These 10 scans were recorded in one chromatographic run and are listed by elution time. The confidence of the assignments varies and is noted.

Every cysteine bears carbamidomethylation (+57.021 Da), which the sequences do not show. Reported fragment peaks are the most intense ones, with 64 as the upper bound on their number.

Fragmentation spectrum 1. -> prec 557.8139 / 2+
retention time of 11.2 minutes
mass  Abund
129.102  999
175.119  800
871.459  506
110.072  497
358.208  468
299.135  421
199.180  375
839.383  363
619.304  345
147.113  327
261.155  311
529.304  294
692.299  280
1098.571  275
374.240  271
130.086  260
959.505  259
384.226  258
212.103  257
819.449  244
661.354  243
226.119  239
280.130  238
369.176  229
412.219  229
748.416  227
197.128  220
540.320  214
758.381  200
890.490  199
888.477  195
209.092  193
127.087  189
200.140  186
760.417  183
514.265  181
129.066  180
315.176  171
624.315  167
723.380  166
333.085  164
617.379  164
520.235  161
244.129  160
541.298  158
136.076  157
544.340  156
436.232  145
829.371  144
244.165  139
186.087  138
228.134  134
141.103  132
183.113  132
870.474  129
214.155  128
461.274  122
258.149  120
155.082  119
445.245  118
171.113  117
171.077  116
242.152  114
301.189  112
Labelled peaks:
y(1)-H2O: 129.102
y(1): 147.113
y(2): 261.155
y(3): 374.240
y(1)-NH3: 130.086
b(2)-H2O: 212.103
b(6)-H2O: 624.315
b(7)-H2O: 723.380
y(2)-NH3: 244.129
y(5): 544.340
Possible sequences:
#1 QTNQVAVINK [fair, 80%]

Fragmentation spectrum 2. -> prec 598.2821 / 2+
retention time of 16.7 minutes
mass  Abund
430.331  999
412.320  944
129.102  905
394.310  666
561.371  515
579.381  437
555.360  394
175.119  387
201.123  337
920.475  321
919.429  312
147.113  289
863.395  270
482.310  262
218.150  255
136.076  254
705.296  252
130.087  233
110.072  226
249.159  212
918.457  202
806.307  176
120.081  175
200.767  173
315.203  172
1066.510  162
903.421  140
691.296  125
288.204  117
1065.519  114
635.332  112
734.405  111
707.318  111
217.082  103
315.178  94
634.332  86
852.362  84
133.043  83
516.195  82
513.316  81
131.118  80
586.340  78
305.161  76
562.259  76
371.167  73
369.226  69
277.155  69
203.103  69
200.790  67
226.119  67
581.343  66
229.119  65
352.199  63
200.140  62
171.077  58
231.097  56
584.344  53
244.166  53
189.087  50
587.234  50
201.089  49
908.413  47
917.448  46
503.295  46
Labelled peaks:
y(1): 175.119
imm Y: 136.076
a(2): 249.159
y(6): 691.296
y(5): 562.259
b(2): 277.155
Possible sequences:
#1 IYIDESENGR [tentative, 60%]

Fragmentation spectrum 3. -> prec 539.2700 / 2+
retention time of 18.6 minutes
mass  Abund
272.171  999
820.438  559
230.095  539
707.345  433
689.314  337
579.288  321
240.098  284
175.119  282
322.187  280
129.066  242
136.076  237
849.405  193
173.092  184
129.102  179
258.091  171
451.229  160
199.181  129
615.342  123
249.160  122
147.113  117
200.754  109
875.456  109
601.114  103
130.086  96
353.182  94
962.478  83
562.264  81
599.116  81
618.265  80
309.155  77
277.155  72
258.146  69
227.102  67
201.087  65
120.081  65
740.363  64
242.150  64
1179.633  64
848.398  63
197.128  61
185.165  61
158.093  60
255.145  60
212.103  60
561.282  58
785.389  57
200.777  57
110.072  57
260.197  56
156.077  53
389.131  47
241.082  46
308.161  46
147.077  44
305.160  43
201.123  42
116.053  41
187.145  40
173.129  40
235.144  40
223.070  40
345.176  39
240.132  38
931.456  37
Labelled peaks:
y(5): 707.345
y(4): 579.288
b(2)-H2O: 240.098
y(1): 175.119
y(2): 322.187
y(3): 451.229
b(3)-H2O: 353.182
y(4)-NH3: 562.264
imm F: 120.081
y(1)-NH3: 158.093
y(4)-H2O: 561.282
b(2)-NH3: 241.082
y(2)-NH3: 305.160
y(5)-H2O++: 345.176
y(7)-NH3: 931.456
Possible sequences:
#1 EQLQQEFR [firm, 99%]
PTMs: none | Backbone bonds with an ion: 5 of 7 | Source protein: Neuromodulin isoform X1 (LOC552020, A0A7M7LQS4)

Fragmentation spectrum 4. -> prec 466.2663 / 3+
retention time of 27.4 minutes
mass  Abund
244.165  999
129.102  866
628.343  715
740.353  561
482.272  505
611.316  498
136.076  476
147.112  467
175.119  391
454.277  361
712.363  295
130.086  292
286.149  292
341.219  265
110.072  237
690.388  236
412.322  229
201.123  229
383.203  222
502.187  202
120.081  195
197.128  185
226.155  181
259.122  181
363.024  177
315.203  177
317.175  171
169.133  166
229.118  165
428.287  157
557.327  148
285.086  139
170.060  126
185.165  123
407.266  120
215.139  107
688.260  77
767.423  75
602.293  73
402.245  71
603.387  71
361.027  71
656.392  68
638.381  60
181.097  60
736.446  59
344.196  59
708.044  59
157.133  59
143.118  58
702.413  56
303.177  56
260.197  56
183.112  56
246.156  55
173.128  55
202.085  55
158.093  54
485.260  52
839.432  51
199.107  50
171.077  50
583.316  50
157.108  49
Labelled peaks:
y(2): 244.165
y(1)-H2O: 129.102
y(1): 147.112
y(1)-NH3: 130.086
y(3): 341.219
imm F: 120.081
y(2)-H2O: 226.155
y(6): 638.381
b(8)-NH3: 839.432
Possible sequences:
#1 KFTDVAPPVTPPK [fair, 70%]
Another precursor seems to contribute: REPVEEVEIAPK (3+), giving b(2) 286.149, y(3) 315.203, b(3) 383.203, y(4) 428.287, b(4) 482.272, y(5) 557.327, b(5) 611.316, b(6) 740.353

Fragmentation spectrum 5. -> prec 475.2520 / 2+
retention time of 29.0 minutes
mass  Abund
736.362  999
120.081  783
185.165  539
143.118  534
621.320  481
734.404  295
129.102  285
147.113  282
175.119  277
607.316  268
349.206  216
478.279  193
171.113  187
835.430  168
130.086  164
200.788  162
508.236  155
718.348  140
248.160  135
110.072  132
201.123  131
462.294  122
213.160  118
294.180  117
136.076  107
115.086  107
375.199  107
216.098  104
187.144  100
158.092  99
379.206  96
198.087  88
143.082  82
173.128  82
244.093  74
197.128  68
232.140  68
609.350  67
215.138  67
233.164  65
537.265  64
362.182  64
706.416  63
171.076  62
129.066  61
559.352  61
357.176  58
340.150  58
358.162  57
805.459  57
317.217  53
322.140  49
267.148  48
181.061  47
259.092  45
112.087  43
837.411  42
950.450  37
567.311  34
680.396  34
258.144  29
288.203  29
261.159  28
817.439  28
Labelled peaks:
y(5): 621.320
y(6): 734.404
y(1): 175.119
y(4): 508.236
b(2): 216.098
y(1)-NH3: 158.092
b(2)-H2O: 198.087
imm R-NH3: 112.087
y(7)-H2O: 817.439
Possible sequences:
#1 NTILMMAR [fair, 75%]

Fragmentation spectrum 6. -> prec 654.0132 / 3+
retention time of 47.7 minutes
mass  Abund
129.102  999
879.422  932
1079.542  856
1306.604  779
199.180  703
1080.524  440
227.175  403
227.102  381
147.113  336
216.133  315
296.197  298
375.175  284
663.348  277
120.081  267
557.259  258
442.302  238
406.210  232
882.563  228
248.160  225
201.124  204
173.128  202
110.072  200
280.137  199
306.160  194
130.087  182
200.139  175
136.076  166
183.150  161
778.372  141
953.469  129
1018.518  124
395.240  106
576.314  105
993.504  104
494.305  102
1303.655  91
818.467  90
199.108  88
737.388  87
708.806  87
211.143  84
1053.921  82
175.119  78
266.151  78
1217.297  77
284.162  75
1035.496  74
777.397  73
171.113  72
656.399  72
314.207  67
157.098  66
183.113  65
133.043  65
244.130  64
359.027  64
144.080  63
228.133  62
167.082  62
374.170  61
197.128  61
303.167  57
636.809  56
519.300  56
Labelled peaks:
y(1)-H2O: 129.102
y(1): 147.113
b(2): 216.133
y(2): 248.160
y(5)-H2O++: 280.137
y(1)-NH3: 130.087
y(12): 1303.655
y(7): 818.467
b(2)-NH3: 199.108
y(14)++: 737.388
b(5)++: 244.130
b(3): 303.167
Possible sequences:
#1 SKSPSVAGEVAELKDVDTK [fair, 80%]
Another precursor seems to contribute: ILSITDSGIGMAK (2+), giving b(2) 227.175, b(3) 314.207, y(4) 406.210, y(5) 519.300, y(6) 576.314, y(7) 663.348, y(8) 778.372, y(9) 879.422, y(11) 1079.542

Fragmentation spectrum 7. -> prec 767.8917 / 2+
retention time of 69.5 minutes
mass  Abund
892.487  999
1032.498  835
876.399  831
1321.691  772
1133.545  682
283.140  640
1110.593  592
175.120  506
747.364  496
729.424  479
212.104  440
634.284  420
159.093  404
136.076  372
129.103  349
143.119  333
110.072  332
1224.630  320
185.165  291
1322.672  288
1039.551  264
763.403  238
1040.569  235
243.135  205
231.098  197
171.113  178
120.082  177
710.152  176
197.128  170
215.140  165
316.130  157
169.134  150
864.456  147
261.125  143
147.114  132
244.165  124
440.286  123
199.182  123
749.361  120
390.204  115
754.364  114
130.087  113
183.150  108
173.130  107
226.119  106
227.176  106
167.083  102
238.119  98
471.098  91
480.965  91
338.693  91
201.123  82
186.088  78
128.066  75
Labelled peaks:
b(8): 1032.498
imm W: 159.093
imm Y: 136.076
y(1)-H2O: 129.103
y(6): 763.403
b(2): 243.135
a(2): 215.140
y(7): 864.456
y(1): 147.114
y(3): 390.204
y(1)-NH3: 130.087
Possible sequences:
#1 IEWEITPYIENK [fair, 70%]

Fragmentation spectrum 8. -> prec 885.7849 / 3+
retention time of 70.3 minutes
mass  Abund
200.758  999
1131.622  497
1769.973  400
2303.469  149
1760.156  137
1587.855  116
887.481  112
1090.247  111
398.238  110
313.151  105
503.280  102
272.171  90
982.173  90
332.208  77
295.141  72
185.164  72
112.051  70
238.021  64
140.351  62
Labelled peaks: -
Possible sequences: unassigned

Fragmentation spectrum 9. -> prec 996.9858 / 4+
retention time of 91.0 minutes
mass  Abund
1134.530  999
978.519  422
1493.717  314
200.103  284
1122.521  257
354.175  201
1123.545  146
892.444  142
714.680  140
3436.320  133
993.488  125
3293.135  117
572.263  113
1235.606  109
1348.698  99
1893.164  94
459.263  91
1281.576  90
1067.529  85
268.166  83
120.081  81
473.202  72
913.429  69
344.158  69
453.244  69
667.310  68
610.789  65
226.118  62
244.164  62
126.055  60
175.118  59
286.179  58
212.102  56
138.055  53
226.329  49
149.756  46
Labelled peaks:
y(10): 1134.530
QPQ internal: 354.175
b(5): 572.263
y(11): 1281.576
imm F: 120.081
b(4): 473.202
b(3): 344.158
VQPQ internal: 453.244
y(6): 667.310
y(1): 175.118
GPG internal: 212.102
Possible sequences:
#1 SQQEVQPQQVPSLLSLGNNFSGPGPNFPNQQNFSSGR [tentative, 60%]

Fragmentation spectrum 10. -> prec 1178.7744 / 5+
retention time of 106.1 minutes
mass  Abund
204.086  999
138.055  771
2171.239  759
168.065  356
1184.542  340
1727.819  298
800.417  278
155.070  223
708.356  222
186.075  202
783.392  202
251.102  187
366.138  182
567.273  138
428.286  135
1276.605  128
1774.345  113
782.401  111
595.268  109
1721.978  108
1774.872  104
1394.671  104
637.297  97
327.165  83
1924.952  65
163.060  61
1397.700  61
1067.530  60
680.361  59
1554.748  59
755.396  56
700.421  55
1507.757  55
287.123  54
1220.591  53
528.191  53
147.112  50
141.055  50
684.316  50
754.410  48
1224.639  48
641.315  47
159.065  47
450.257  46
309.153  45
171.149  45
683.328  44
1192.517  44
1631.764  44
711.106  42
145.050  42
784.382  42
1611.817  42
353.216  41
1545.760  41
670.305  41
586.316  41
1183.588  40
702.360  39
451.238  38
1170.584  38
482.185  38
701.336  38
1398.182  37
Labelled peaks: -
Possible sequences: no confident match

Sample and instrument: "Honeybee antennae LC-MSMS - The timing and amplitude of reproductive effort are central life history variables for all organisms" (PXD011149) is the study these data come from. Sampled organism(s): Apis mellifera. The digesting enzyme was trypsin. The instrument in this experiment was Q Exactive.